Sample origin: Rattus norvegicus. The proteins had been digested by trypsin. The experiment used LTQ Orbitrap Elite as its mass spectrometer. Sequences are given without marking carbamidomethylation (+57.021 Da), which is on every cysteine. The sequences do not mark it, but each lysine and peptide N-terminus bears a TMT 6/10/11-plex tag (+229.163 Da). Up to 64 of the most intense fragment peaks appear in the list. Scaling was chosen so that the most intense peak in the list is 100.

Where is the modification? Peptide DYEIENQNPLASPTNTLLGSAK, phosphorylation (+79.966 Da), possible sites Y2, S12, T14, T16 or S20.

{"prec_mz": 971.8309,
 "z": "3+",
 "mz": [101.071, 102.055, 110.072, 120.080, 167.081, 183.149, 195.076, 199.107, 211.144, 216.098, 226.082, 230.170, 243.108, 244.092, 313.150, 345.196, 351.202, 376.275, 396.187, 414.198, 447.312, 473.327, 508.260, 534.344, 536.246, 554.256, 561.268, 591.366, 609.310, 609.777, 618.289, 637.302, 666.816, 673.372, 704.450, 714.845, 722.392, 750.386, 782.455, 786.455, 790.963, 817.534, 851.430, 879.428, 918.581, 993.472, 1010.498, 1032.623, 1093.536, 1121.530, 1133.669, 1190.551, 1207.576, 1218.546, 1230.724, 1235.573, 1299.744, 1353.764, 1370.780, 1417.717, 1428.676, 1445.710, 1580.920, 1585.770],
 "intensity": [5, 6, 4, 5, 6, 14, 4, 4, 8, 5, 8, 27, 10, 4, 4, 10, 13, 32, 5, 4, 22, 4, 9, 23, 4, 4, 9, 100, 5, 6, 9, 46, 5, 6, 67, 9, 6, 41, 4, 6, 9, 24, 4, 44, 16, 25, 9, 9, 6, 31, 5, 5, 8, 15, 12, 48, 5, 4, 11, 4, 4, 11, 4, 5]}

Take y(9) at 1133.669 and y(10) at 1230.724: this evidence fits S12 and not T14. It is S12, and not T16, that fits y(7) at 918.581, y(8) at 1032.623 and y(10) at 1230.724. y(4) at 591.366, y(5) at 704.450 and y(6) at 817.534 can be explained by S12 but not by S20. Site = S12; peptide = DYEIENQNPLAS[Phospho]PTNTLLGSAK.

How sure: confident
Fragment matches: 101.07 (Imm-Q) | 102.06 (Imm-E) | 183.15 (internal PL-CO) | 199.11 (internal PT) | 211.14 (internal PL) | 216.10 (internal TN) | 226.08 (internal EN-H2O) | 230.17 (cleaved tag) | 243.11 (internal NQ) | 244.09 (internal EN) | 313.15 (internal PTN) | 345.20 (b(1)) | 376.28 (y(1)) | 414.20 (internal PTNT) | 447.31 (y(2)) | 508.26 (b(2)) | 534.34 (y(3)) | 591.37 (y(4)) | 609.31 (a(3)) | 637.30 (b(3)) | 704.45 (y(5)) | 722.39 (a(4)) | 750.39 (b(4)) | 790.96 (y(14)-H3PO4^2+) | 817.53 (y(6)) | 851.43 (a(5)) | 879.43 (b(5)) | 918.58 (y(7)) | 993.47 (b(6)) | 1032.62 (y(8)) | 1093.54 (a(7)) | 1121.53 (b(7)) | 1133.67 (y(9)) | 1207.58 (a(8)) | 1218.55 (b(8)-NH3) | 1230.72 (y(10)) | 1235.57 (b(8)) | 1299.74 (y(11)-H3PO4) | 1370.78 (y(12)-H3PO4) | 1417.72 (a(10)) | 1428.68 (b(10)-NH3) | 1445.71 (b(10)) | 1580.92 (y(14)-H3PO4) | 1585.77 (b(12)-H3PO4)